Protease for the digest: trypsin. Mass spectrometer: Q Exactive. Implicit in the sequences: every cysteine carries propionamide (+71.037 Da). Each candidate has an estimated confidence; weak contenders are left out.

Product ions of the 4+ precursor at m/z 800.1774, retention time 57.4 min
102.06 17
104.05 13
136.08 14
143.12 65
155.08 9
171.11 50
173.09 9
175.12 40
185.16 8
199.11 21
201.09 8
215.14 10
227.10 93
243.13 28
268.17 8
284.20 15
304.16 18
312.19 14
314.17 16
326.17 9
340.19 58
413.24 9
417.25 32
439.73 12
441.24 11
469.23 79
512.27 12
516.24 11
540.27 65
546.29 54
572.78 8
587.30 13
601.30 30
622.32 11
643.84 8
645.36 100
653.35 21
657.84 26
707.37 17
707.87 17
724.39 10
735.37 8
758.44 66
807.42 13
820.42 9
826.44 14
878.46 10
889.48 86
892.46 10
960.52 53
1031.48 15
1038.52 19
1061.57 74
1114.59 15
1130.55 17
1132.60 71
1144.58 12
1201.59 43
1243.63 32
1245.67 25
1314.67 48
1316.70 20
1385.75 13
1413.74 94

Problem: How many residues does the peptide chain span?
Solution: It contains 28 residues.

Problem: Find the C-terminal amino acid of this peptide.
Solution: That is arginine (R).

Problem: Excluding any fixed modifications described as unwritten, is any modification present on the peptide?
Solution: No.

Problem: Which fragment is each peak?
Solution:
ion	m/z
y1	175.12
y2	304.16
y3	417.25
y4	546.29
y5	645.36
y6	758.44
y7	889.48
y8	960.52
y9	1061.57
y10	1132.60
b2	171.11
b3	284.20
b4	413.24
b7	826.44
b9	1038.52
b10	1201.59
b10^2	601.30
b11	1314.67
b11^2	657.84
b12	1413.74
b12^2	707.37
b14^2	820.42
y10-18	1114.59
a2	143.12
a12	1385.75
int(AT-18)	155.08
int(AT)	173.09
int(PE-28)	199.11
int(EA)	201.09
int(IE-28)	215.14
int(PE)	227.10
int(IE)	243.13
int(IEA)	314.17
int(VPE)	326.17
int(PEI)	340.19
int(PEIE)	469.23
int(PEIEA)	540.27
int(PEIEAI)	653.35
imm E	102.06
imm M	104.05
imm Y	136.08
b12^2 M+1	707.87

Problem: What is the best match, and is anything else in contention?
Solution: AVIEQERPDYIVPEIEAIATAMLVELER
Reliability: almost certain
Runners-up: none in contention

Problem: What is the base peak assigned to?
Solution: Identity of m/z 645.36: y5 - the last 5 residues (VELER), charge 1+.